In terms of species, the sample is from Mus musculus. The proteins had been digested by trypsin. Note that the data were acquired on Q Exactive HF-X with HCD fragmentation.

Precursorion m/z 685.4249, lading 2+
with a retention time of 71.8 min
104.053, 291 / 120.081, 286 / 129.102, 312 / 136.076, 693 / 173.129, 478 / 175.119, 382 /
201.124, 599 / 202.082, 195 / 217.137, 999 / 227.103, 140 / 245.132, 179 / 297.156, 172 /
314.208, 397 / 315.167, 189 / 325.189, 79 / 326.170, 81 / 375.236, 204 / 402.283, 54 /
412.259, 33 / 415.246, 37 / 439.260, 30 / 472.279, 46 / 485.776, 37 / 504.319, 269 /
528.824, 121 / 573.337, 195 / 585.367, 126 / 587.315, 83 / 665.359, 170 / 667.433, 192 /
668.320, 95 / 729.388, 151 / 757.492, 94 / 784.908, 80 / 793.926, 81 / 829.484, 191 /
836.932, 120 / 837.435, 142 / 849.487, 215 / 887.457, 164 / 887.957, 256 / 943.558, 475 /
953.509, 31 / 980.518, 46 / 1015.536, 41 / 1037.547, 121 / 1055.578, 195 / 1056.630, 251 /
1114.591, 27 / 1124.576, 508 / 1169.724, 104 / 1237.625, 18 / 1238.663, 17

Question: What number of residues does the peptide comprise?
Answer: The peptide has 12 residues.

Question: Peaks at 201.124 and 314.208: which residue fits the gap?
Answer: Gap 113.084: leucine or isoleucine (L/I), residue mass 113.084.

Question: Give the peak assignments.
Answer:
mz,ion
175.12,y1
402.28,y3
757.49,y6
943.56,y8
472.28,y8^2
528.82,y9^2
1169.72,y10
585.37,y10^2
201.12,b2
314.21,b3
173.13,a2

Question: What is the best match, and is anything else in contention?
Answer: SILIGEILEKVR (confidence 0.99)

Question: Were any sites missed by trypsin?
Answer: 1, namely after K10.

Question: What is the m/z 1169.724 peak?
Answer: The signal at m/z 1169.724 corresponds to y10, namely the last 10 residues (LIGEILEKVR), charge 1+.

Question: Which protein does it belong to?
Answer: mRNA cap guanine-N(7) methyltransferase (Rnmt, Q9D0L8), residues 170 to 181.